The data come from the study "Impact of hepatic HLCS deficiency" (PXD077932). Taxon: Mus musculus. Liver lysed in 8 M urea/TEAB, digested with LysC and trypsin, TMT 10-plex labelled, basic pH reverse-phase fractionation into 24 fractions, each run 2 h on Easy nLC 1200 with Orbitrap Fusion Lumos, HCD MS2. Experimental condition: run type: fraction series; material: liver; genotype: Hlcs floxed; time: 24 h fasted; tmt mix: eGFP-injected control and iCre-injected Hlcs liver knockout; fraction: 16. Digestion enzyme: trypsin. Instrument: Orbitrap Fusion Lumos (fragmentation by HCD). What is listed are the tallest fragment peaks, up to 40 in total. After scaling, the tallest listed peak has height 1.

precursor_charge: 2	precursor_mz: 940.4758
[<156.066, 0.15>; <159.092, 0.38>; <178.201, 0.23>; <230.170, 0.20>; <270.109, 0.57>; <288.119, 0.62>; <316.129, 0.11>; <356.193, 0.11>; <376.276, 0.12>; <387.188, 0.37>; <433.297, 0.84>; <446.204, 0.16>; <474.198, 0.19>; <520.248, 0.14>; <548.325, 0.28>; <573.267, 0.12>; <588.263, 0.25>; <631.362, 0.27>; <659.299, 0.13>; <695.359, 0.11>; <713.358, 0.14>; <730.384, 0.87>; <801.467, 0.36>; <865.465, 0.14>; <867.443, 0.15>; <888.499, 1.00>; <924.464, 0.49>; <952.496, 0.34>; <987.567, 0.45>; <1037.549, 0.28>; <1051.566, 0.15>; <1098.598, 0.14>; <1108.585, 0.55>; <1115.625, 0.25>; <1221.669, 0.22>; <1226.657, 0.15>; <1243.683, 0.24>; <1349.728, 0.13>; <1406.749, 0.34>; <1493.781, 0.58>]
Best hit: ASEWVQQVSGLM(+15.99)DGK(+229.16)
Certainty: 0.99
Modified residues: oxidation on M12 and a TMT 6/10/11-plex tag on K15
Molecular formula: C78[13C]4H131N20[15N]O27S
Mass error: +1.2 ppm
Explained intensity: 59%
Species: Mus musculus
Observed mass: 1878.937 Da
Order not shown by the fragments: A1-E3, G10-L11
Assigned peaks: 159.092 -> W immonium, 230.170 -> intact tag, 270.109 -> b3-H2O, 288.119 -> b3, 356.193 -> int. VQQ, 376.276 -> y1, 433.297 -> y2, 446.204 -> a4, 474.198 -> b4, 548.325 -> y3, 573.267 -> b5, 631.362 -> y4-CH4SO, 695.359 -> y4, 801.467 -> y6-CH4SO, 865.465 -> y6, 888.499 -> y7-CH4SO, 952.496 -> y7, 987.567 -> y8-CH4SO, 1051.566 -> y8, 1115.625 -> y9-CH4SO, 1243.683 -> y10-CH4SO, 1406.749 -> y11